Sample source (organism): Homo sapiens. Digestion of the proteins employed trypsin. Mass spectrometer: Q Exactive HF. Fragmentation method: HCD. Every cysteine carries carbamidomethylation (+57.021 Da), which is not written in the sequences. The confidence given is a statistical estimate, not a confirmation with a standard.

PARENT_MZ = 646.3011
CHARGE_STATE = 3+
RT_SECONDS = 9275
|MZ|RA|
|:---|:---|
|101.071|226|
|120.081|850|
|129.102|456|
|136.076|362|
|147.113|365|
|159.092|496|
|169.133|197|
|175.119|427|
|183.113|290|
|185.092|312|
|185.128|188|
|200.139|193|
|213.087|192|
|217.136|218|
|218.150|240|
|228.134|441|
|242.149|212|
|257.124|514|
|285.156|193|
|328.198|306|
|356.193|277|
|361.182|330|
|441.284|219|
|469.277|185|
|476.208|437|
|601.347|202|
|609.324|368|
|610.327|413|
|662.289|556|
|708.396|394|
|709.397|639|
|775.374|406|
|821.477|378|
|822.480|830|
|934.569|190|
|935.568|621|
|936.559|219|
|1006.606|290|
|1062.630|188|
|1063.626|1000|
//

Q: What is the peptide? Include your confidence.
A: AQGVLFDCDGVLWN(deam)GER (99%)

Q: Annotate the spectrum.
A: 101.071 imm(Q), 120.081 imm(F), 159.092 imm(W), 175.119 y1, 257.124 b3, 285.156 internal QGV, 328.198 a4, 356.193 b4, 361.182 y3, 441.284 a5, 469.277 b5, 476.208 y4, 662.289 y5, 775.374 y6

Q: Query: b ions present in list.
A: b3, b4 and b5.

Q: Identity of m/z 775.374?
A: The signal at m/z 775.374 corresponds to y6, namely the last 6 residues (LWNGER), charge 1+.